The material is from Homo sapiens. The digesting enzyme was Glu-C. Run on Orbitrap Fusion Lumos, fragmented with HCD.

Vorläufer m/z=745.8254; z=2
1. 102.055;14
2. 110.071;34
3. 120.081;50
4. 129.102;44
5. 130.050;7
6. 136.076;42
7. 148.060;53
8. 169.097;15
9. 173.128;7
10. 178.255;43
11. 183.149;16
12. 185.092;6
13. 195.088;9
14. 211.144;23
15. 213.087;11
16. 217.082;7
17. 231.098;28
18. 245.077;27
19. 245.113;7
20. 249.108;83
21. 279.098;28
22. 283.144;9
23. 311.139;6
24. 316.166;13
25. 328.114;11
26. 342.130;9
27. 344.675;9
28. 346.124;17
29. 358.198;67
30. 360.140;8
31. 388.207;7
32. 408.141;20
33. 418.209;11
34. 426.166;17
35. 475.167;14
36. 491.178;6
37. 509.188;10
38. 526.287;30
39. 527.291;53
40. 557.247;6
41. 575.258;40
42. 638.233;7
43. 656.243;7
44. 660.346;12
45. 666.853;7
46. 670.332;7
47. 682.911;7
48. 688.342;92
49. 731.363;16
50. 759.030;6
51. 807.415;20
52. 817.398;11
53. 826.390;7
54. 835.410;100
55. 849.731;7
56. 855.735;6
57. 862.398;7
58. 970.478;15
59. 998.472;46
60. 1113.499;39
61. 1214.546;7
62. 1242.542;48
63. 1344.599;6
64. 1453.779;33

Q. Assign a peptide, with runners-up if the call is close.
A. HGGPPELFYDETE (confidence 0.99)

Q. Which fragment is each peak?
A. {"102.055": "immonium E", "110.071": "immonium H", "120.081": "immonium F", "130.050": "y1-18", "136.076": "immonium Y", "148.060": "y1", "195.088": "b2", "217.082": "internal-DE-28", "231.098": "y2-18", "245.077": "internal-DE", "249.108": "y2", "279.098": "internal-YD", "283.144": "internal-FY-28", "311.139": "internal-FY", "328.114": "internal-DET-18", "344.675": "b7^2", "346.124": "internal-DET", "360.140": "y3-18", "408.141": "internal-YDE", "418.209": "b8^2", "426.166": "internal-FYD", "475.167": "y4-18", "509.188": "internal-YDET", "575.258": "b6", "638.233": "y5-18", "656.243": "y5", "660.346": "a7", "670.332": "b7-18", "688.342": "b7", "807.415": "a8", "817.398": "b8-18", "835.410": "b8", "970.478": "a9", "998.472": "b9", "1113.499": "b10", "1214.546": "a11", "1242.542": "b11"}

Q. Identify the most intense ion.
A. m/z 835.410: b8, the first 8 residues (HGGPPELF), charge 1+.

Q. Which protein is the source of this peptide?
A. 18S rRNA (guanine-N(7))-methyltransferase (BUD23, O43709), residues 10 to 22.

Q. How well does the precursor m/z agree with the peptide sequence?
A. Theoretical m/z = 745.8253, thus error = +0.1 ppm.

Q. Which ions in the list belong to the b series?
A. b2, b6, b7, b8, b9, b10 and b11.